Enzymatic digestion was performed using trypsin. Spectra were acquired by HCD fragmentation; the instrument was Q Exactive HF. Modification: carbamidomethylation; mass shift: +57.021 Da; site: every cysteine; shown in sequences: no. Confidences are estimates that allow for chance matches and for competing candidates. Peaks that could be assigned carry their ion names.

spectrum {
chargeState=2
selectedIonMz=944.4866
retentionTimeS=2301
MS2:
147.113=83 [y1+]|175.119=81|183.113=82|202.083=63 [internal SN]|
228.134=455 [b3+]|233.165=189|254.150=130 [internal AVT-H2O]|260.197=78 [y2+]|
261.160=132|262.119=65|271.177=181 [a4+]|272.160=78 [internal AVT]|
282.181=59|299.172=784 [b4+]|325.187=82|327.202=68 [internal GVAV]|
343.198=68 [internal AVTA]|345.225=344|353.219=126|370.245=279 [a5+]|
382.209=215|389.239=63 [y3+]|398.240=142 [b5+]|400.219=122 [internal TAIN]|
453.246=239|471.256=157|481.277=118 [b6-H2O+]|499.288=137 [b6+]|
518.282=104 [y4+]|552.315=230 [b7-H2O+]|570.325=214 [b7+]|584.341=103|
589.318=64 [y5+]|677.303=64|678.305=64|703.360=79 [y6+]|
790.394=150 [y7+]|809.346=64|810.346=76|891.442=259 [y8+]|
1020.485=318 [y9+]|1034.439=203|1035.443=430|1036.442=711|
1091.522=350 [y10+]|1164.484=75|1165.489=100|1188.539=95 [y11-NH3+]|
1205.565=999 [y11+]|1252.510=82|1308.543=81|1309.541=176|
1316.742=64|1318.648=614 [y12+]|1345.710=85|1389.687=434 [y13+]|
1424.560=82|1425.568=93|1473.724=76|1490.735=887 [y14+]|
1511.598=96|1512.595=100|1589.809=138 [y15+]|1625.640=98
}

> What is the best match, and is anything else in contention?
  AGVAVTAINAETSNAEEIK (0.99)

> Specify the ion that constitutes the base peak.
The signal at m/z 1205.565 corresponds to y11+, namely the last 11 residues (NAETSNAEEIK), charge 1+.